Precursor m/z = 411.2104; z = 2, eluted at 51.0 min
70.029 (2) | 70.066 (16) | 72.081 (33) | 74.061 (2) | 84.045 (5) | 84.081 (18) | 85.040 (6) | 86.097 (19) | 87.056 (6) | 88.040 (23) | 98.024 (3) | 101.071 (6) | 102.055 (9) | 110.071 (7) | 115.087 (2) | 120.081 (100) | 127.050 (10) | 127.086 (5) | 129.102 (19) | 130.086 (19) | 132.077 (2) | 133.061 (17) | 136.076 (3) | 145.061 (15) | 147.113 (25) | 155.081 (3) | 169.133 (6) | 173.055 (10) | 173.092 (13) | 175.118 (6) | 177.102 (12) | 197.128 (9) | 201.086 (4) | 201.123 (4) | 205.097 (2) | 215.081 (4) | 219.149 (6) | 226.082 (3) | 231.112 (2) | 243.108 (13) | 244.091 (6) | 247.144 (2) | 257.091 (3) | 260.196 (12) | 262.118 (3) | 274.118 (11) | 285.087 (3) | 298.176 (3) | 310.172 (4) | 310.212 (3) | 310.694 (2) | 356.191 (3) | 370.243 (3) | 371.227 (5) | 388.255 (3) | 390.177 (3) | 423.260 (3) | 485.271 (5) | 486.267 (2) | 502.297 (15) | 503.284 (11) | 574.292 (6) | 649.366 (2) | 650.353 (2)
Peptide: DGFNQIK
P(correct): 0.99
Next best: none in contention
Molecular formula: C36H56N10O12
Precursor mass error: -2.0 ppm
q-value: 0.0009
Precursor neutral mass: 820.406 Da
Residues whose order the peaks leave open: D1-G2
Peak assignments:
120.081: imm F
147.113: y1
88.040: a1
86.097: imm L/I
130.086: y1-NH3
129.102: y1-H2O
84.081: imm K-NH3
502.297: y4
145.061: a2
243.108: int(NQ)
177.102: int(GF-CO)
260.196: y2
173.055: b2
101.071: imm Q
87.056: imm N
485.271: y4-NH3
371.227: y3-NH3
84.045: imm Q-NH3
390.177: int(FNQ)
370.243: y3-H2O
388.255: y3
356.191: int(NQI)
262.118: int(FN)
205.097: int(GF)
649.366: y5

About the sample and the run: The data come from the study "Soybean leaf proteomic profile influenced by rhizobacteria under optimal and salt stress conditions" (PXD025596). organism=Glycine max. The enzyme used for digestion was trypsin. Analysis was carried out on Q Exactive HF.